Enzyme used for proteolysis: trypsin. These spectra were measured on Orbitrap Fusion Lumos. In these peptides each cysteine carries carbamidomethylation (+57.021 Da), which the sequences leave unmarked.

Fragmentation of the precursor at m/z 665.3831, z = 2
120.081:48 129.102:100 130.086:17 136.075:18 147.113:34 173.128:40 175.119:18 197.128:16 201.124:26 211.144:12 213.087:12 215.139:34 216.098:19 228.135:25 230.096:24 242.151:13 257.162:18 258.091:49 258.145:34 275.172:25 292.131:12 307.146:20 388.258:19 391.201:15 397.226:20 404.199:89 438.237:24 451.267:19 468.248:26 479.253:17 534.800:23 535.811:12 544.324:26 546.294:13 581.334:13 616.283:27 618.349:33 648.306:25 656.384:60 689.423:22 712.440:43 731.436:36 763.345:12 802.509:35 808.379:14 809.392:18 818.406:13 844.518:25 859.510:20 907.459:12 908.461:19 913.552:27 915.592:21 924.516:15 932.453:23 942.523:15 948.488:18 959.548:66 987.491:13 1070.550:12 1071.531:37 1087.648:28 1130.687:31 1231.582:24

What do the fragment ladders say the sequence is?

In neutral form, the 2+ precursor at m/z 665.3831 has a mass of 1328.752 Da.

y series (read from the C-terminus; start 19.018, water plus a proton):
y1 147.113: +128.095 = K
y2 275.172: +128.059 = Q
y3 388.258: +113.086 = L/I
y5 618.349: +230.091 = a gap that may be E + T, or M + V (this step gives no order)
y6 731.436: +113.087 = L/I
y7 844.518: +113.082 = L/I
y8 959.548: +115.030 = D
y9 1087.648: +128.100 = K
From the last y ion up to MH+: 242.11 = a gap that may be E + L/I, or N + Q (this step gives no order)

That gives {242.11}KDLL{230.091}LQK; these steps do not settle the rest. Each L may be isoleucine.

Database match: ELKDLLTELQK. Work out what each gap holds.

EL accounts for the 242.11 gap (calc. 242.127).
TE accounts for the 230.091 gap (calc. 230.090).
Total: 1328.755 Da calculated, 1328.752 Da from the precursor.

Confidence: 99%
Fragment matches: y1-H2O 129.102, y1-NH3 130.086, y1 147.113, a2 215.139, y2-H2O 257.162, y2-NH3 258.145, y2 275.172, y3 388.258, b4-H2O 468.248, y9-NH3++ 535.811, y9++ 544.324, b5-H2O 581.334, y5 618.349, precursor-H2O++ 656.384, y6 731.436, y7 844.518, b8-H2O 924.516, b8 942.523, y8 959.548, y9 1087.648